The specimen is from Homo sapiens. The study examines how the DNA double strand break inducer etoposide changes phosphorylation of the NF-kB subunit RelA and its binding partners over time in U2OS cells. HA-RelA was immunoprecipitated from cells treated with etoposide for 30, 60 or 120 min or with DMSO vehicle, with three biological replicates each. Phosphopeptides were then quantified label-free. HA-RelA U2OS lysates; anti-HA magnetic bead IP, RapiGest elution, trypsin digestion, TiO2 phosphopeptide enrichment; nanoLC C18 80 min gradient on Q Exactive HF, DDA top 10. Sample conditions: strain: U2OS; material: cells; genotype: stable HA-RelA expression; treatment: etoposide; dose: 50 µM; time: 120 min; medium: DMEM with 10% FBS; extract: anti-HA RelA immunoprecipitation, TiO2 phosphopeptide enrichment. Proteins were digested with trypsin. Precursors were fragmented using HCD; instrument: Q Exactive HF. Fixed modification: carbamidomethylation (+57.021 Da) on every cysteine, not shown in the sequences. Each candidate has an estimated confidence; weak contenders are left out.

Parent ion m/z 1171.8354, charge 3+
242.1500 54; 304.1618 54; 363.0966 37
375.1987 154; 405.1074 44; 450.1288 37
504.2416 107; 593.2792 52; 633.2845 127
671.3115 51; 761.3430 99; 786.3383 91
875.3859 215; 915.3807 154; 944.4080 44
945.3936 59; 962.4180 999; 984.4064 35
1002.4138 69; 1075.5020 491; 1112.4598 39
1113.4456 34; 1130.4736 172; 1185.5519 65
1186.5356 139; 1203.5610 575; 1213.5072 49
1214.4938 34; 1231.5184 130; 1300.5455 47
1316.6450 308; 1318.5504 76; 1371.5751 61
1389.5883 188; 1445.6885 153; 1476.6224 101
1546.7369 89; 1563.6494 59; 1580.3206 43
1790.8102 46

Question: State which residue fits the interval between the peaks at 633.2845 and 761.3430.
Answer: Subtraction gives 128.0585, which matches the residue mass of glutamine (Q) (128.0586).

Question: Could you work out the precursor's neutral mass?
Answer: Multiplying (m/z − 1.00728) by 3 gives a neutral mass of 3512.484 Da.

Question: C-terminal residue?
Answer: The residue is arginine (R).

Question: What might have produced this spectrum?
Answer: KGNENQDESQTSASSCDETEIQISNQEEAER (99%)

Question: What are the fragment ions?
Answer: y(2) = 304.16; y(3) = 375.20; y(4) = 504.24; y(5) = 633.28; y(6) = 761.34; y(7) = 875.39; y(8) = 962.42; y(9) = 1075.50; y(10) = 1203.56; y(11) = 1316.65; y(12) = 1445.69; y(13) = 1546.74; y(15) = 1790.81; b(6) = 671.31; b(7) = 786.34; b(8) = 915.38; b(9) = 1002.41; b(10) = 1130.47; b(11) = 1231.52; b(12) = 1318.55; b(13) = 1389.59; b(14) = 1476.62; b(15) = 1563.65; y(8)-18 = 944.41; y(8)-17 = 945.39; y(10)-18 = 1185.55; y(10)-17 = 1186.54; y(10)-18(2+) = 593.28; b(9)-18 = 984.41; b(10)-18 = 1112.46; b(10)-17 = 1113.45; b(11)-18 = 1213.51; b(11)-17 = 1214.49; b(12)-18 = 1300.55; b(13)-18 = 1371.58; internal IQ = 242.15; internal SCD = 363.10; internal CDE = 405.11; internal SSCD = 450.13